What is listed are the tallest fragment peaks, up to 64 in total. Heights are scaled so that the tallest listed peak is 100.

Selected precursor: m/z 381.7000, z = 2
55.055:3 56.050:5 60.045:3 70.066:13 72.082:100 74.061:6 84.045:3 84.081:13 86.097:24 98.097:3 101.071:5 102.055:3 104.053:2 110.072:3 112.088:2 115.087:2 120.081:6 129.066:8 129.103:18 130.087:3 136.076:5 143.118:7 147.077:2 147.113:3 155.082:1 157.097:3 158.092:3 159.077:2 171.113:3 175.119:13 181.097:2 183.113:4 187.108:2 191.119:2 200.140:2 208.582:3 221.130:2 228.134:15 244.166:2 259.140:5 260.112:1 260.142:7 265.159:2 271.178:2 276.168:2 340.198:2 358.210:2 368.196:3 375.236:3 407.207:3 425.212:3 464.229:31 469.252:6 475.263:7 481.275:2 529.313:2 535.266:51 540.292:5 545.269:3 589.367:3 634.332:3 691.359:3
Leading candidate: AGVAGMTR, 0.99
PTMs: none
Calculated mass: 761.3854 Da
Bond coverage: 7 of 7
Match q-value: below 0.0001
Fragment annotation:
* 72.08 = imm V
* 74.06 = imm T
* 101.07 = a2
* 104.05 = imm M
* 112.09 = imm R-NH3
* 129.07 = b2
* 129.10 = int. GV-CO
* 143.12 = int. VA-CO
* 157.10 = int. GV
* 158.09 = y1-NH3
* 171.11 = int. VA
* 175.12 = y1
* 200.14 = a3
* 228.13 = b3
* 259.14 = y2-NH3
* 276.17 = y2
* 407.21 = y3
* 464.23 = y4
* 535.27 = y5
* 634.33 = y6
* 691.36 = y7

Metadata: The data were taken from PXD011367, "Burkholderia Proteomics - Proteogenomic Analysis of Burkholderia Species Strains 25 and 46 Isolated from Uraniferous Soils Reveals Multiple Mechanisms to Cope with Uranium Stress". Sample from Burkholderia sp. H5.7(2011). Conditions of this sample: strain: SRS-46; genome: SAMN08567954; material: cells; treatment: untreated (no uranium); dose: 0 µM uranium; time: 1 day; medium: 4 M medium with 0.04% yeast extract. Proteins were proteolysed with trypsin. The measurements were made on Q Exactive.